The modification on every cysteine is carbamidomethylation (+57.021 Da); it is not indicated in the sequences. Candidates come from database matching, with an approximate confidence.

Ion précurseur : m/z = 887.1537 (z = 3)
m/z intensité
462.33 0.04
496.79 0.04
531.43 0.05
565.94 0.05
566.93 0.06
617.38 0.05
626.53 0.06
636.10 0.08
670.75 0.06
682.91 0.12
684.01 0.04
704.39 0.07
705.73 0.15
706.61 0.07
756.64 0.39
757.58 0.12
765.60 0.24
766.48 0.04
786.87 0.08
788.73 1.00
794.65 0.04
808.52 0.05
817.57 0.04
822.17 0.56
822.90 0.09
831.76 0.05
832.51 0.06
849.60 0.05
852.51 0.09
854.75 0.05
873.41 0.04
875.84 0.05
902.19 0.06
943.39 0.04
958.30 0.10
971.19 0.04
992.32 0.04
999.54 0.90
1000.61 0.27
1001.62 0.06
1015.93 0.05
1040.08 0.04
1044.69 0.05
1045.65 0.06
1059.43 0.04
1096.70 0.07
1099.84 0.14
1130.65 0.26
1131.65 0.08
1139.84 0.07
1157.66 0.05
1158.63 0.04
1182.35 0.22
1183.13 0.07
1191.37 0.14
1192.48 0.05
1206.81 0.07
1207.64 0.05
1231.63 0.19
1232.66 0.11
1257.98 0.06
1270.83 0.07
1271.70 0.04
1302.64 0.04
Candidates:
1) FMPQSIQVILLSATMPVEVLDVTK	99%
Elemental formula: C121H203N27O35S2
Mass error: +0.6 ppm
Matched intensity: 54%
Backbone bonds with an ion: 12 of 23
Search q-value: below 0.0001
Neutral mass: 2658.439 Da
Residues the ladder does not order: F1-M2, P3-I6, V8-I9, P16-L20, D21-V22, T23-K24
Peak labels: 462.33 y(4) | 704.39 b(6) | 756.64 b(14)-H2O++ | 765.60 b(14)++ | 808.52 y(15)++ | 822.17 b(15)-H2O++ | 832.51 b(7) | 999.54 y(9) | 1000.61 y(9) isotope | 1044.69 b(9) | 1099.84 b(20)++ | 1130.65 y(10) | 1131.65 y(10) isotope | 1157.66 b(10) | 1158.63 b(10) isotope | 1182.35 y(22)-H2O++ | 1191.37 y(22)++ | 1206.81 b(22)++ | 1231.63 y(11) | 1232.66 y(11) isotope | 1270.83 b(11) | 1271.70 b(11) isotope | 1302.64 y(12)

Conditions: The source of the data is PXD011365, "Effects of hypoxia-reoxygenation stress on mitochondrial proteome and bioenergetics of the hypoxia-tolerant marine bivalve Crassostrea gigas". The sample originates from Magallana gigas. Sample details: material: gill mitochondria; extract: phosphoprotein-enriched mitochondrial proteins. Digestion: trypsin. Low-resolution MS/MS; allow 0.5 m/z on fragment masses.